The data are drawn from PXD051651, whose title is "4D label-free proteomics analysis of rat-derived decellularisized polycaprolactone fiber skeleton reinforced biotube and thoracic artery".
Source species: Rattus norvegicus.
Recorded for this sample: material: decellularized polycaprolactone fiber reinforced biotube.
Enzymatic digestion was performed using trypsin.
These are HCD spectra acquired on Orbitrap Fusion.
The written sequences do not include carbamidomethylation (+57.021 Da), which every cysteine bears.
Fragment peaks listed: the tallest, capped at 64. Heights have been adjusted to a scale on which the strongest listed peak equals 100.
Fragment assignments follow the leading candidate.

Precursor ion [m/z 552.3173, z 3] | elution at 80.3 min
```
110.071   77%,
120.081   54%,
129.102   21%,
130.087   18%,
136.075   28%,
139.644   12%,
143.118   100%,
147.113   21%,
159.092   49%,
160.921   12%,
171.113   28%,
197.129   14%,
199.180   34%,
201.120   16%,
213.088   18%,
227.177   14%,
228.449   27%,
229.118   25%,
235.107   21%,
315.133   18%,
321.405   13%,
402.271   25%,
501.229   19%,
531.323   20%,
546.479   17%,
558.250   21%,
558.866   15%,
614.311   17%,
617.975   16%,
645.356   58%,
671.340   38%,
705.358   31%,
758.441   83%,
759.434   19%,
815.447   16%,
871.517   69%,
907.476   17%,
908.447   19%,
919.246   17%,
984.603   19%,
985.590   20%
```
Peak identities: 143.118 a2, 758.441 y7, 871.517 y8, 645.356 y6, 671.340 b7, 199.180 LL-CO internal, 171.113 b2, 402.271 y4, 129.102 y1-H2O, 147.113 y1, 558.250 b6, 984.603 y9, 130.087 y1-NH3, 201.120 y2-NH3, 227.177 LL internal
Candidate: AVSEGNLLLLNEALAK [99%]
Share of listed intensity explained: 48% | Bonds covered: 8 of 15 | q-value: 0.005 | Neutral mass: 1653.930 Da